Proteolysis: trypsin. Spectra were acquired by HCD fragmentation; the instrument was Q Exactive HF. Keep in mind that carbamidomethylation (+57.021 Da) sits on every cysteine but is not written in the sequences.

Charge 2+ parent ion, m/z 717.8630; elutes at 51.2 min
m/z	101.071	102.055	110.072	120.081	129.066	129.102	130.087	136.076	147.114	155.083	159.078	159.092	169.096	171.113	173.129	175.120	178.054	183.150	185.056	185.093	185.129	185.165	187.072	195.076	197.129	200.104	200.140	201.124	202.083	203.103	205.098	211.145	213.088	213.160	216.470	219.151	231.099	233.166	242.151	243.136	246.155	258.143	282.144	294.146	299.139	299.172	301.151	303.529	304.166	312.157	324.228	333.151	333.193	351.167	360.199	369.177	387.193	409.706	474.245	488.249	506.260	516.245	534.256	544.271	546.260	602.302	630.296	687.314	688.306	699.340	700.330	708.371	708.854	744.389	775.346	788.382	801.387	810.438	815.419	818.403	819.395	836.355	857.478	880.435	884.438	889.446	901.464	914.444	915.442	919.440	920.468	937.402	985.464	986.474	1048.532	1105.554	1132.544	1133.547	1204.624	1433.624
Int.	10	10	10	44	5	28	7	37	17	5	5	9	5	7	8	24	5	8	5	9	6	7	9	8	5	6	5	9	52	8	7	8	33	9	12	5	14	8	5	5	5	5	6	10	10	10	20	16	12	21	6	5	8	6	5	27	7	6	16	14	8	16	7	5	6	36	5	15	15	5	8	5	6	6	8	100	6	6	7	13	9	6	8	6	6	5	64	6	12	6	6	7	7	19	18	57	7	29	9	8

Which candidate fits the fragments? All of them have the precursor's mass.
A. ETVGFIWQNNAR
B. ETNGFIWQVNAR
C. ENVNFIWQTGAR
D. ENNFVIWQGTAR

Answer: A (ETVGFIWQNNAR).

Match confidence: 99%
Peak labels: 175.120 y1, 246.155 y2, 360.199 y3, 474.245 y4, 602.302 y5, 788.382 y6, 901.464 y7, 1048.532 y8, 1105.554 y9, 1204.624 y10, 231.099 b2, 534.256 b5, 884.438 y7-NH3, 213.088 b2-H2O, 312.157 b3-H2O, 369.177 b4-H2O, 516.245 b5-H2O, 102.055 a1, 203.103 a2, 506.260 a5, 708.854 precursor-H2O^2+, 173.129 TV-CO internal, 201.124 TV internal, 205.098 GF internal, 258.143 TVG internal, 304.166 VGF internal, 101.071 imm. Q, 120.081 imm. F, 159.092 imm. W